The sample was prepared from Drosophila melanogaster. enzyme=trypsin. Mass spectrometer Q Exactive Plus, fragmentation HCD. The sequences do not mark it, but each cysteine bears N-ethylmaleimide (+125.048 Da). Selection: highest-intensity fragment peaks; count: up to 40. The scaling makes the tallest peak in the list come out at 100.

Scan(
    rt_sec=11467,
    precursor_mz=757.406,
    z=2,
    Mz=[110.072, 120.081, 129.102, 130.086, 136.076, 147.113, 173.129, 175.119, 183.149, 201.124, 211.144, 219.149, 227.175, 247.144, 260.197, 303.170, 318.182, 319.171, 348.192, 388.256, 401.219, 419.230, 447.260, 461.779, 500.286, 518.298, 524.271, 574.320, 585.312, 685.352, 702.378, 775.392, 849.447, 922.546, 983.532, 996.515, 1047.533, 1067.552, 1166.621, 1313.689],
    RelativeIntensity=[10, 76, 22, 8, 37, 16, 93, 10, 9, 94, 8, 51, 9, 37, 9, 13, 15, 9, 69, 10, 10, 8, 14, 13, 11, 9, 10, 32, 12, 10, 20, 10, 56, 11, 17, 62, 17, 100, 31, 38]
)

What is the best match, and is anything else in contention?
#1 TVFVAFFQGEQLK | 0.99

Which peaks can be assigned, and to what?
147.113 y1, 260.197 y2, 388.256 y3, 574.320 y5, 702.378 y6, 849.447 y7, 996.515 y8, 1067.552 y9, 1166.621 y10, 1313.689 y11, 201.124 b2, 348.192 b3, 447.260 b4, 518.298 b5, 129.102 y1-H2O, 130.086 y1-NH3, 685.352 y6-NH3, 500.286 b5-H2O, 173.129 a2, 219.149 VF-CO internal, 247.144 VF internal, 318.182 FVA internal, 120.081 immonium F